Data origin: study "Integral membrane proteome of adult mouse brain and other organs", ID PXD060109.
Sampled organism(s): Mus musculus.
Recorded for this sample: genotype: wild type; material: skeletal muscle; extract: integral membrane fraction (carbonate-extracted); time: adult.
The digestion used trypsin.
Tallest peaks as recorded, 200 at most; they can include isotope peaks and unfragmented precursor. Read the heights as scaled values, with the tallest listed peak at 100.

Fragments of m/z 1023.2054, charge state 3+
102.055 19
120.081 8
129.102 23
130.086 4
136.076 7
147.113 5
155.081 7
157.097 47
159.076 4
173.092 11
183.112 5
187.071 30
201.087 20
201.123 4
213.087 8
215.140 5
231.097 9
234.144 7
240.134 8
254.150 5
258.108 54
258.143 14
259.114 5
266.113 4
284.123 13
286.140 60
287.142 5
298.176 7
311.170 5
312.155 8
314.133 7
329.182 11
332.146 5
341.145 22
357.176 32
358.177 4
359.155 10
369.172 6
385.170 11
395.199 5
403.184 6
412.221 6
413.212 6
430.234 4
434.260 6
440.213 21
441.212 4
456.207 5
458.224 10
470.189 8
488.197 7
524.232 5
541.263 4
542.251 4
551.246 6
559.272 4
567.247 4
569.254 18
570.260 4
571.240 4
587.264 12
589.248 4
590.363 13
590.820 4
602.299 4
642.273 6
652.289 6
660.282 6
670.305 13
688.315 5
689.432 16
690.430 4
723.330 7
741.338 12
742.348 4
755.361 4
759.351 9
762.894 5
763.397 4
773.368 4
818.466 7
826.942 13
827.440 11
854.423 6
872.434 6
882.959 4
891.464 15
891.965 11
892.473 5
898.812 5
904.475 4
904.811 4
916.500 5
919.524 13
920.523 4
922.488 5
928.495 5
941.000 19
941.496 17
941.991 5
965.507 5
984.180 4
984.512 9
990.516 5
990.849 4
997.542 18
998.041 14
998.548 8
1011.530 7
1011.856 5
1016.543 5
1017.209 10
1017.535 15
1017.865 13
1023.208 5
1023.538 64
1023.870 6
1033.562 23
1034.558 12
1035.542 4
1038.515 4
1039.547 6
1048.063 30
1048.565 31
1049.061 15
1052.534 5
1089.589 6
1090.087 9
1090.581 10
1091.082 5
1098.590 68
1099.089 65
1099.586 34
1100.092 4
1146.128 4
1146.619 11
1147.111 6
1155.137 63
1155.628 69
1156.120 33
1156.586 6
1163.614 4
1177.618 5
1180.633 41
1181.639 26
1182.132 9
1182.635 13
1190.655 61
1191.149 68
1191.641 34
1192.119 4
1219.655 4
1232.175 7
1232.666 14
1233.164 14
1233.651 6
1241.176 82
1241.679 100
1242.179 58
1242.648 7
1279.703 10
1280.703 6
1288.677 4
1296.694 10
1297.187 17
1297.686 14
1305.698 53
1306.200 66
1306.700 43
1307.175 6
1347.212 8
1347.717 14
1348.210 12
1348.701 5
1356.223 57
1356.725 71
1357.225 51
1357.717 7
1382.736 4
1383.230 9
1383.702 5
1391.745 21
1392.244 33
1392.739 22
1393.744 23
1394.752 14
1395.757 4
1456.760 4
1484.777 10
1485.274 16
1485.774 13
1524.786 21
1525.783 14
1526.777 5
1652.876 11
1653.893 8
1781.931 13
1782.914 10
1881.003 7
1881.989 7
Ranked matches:
1. VGEATETALTTLVEKMNVFNTEVRSLSK (confidence 99%)
Modifications: none
Calculated mass: 3066.5907 Da
Bonds covered: 26 of 27
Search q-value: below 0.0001
Protein: Sarcoplasmic/endoplasmic reticulum calcium ATPase 1 (Atp2a1, Q8R429)
Location: 437-464
Species: Mus musculus
Observed mass: 3066.594 Da
Explained peaks: {"1241.679": "y(22)^2 iso1", "1241.176": "y(22)^2", "1356.725": "y(24)^2 iso1", "1098.590": "y(19)^2", "1191.149": "y(21)^2 iso1", "1306.200": "y(23)^2 iso1", "1099.089": "y(19)^2 iso1", "1155.137": "y(20)^2", "1190.655": "y(21)^2", "286.140": "b(3)", "1242.179": "y(22)^2 iso2", "1356.223": "y(24)^2", "258.108": "internal GEA", "1305.698": "y(23)^2", "1357.225": "y(24)^2 iso2", "157.097": "b(2)", "1306.700": "y(23)^2 iso2", "1180.633": "y(10)", "1099.586": "y(19)^2 iso2", "1191.641": "y(21)^2 iso2", "1392.244": "y(25)^2 iso1", "357.176": "b(4)", "1048.565": "y(18)^2 iso1", "1048.063": "y(18)^2", "187.071": "internal GE", "1181.639": "y(10) iso1", "1393.744": "y(12)", "129.102": "a(2)", "1033.562": "y(9)", "1392.739": "y(25)^2 iso2", "1391.745": "y(25)^2", "440.213": "b(5)-H2O", "1524.786": "y(13)", "201.087": "internal EA", "102.055": "immonium E", "941.000": "y(16)^2", "569.254": "b(6)-H2O", "997.542": "y(17)^2", "1297.187": "y(23)-NH3^2", "941.496": "y(16)^2 iso1", "1485.274": "y(27)^2 iso1", "689.432": "y(6)", "1049.061": "y(18)^2 iso2", "1017.535": "prec-H2O^3 iso1", "891.464": "y(15)^2", "1525.783": "y(13) iso1", "1347.717": "y(24)-H2O^2 iso1", "1233.164": "y(22)-NH3^2 iso1", "998.041": "y(17)^2 iso1", "1232.666": "y(22)-NH3^2", "1297.686": "y(23)-NH3^2 iso1", "258.143": "a(3)", "1394.752": "y(12) iso1", "1485.774": "y(27)^2 iso2", "1017.865": "prec-H2O^3 iso2", "590.363": "y(5)", "826.942": "y(14)^2", "1182.635": "y(10) iso2", "1781.931": "y(15)", "670.305": "b(7)-H2O", "919.524": "y(8)", "741.338": "b(8)-H2O", "1348.210": "y(24)-H2O^2 iso2", "1034.558": "y(9) iso1", "587.264": "b(6)", "173.092": "internal AT", "1146.619": "y(20)-NH3^2", "891.965": "y(15)^2 iso1", "827.440": "y(14)^2 iso1", "329.182": "a(4)", "1652.876": "y(14)", "1017.209": "prec-H2O^3", "1279.703": "y(11)", "458.224": "b(5)", "1484.777": "y(27)^2", "359.155": "internal GEAT", "1090.581": "y(19)-NH3^2 iso1", "1296.694": "y(23)-H2O^2", "1090.087": "y(19)-NH3^2", "231.097": "internal TE", "1383.230": "y(25)-NH3^2", "759.351": "b(8)", "998.548": "y(17)^2 iso2", "120.081": "immonium F", "1347.212": "y(24)-H2O^2", "1653.893": "y(14) iso1", "213.087": "internal TE-H2O", "314.133": "internal TET-H2O", "818.466": "y(7)", "234.144": "y(2)", "155.081": "internal AT-H2O", "1232.175": "y(22)-H2O^2", "1881.003": "y(16)", "1357.717": "y(24)^2 iso3", "1039.547": "y(18)-NH3^2", "1280.703": "y(11) iso1", "1147.111": "y(20)-NH3^2 iso1", "434.260": "y(4)", "872.434": "b(9)", "854.423": "b(9)-H2O", "1089.589": "y(19)-H2O^2", "403.184": "internal ATET", "1348.701": "y(24)-H2O^2 iso3", "1016.543": "y(9)-NH3", "1091.082": "y(19)-NH3^2 iso2", "762.894": "y(13)^2", "688.315": "b(7)", "215.140": "internal LT", "147.113": "y(1)", "1526.777": "y(13) iso2", "183.112": "internal SL-H2O", "941.991": "y(16)^2 iso2", "287.142": "b(3) iso1", "332.146": "internal TET", "259.114": "internal GEA iso1", "892.473": "y(15)^2 iso2", "1023.208": "prec^3", "559.272": "a(6)", "590.820": "y(10)^2", "920.523": "y(8) iso1", "742.348": "b(8)-H2O iso1", "201.123": "internal SL", "1395.757": "y(12) iso2", "1146.128": "y(20)-H2O^2", "1382.736": "y(25)-H2O^2", "441.212": "b(5)-H2O iso1", "763.397": "y(13)^2 iso1", "358.177": "b(4) iso1", "1163.614": "y(10)-NH3", "159.076": "internal GE-CO", "690.430": "y(6) iso1", "570.260": "b(6)-H2O iso1", "882.959": "y(15)-NH3^2", "130.086": "y(1)-NH3", "1100.092": "y(19)^2 iso3"}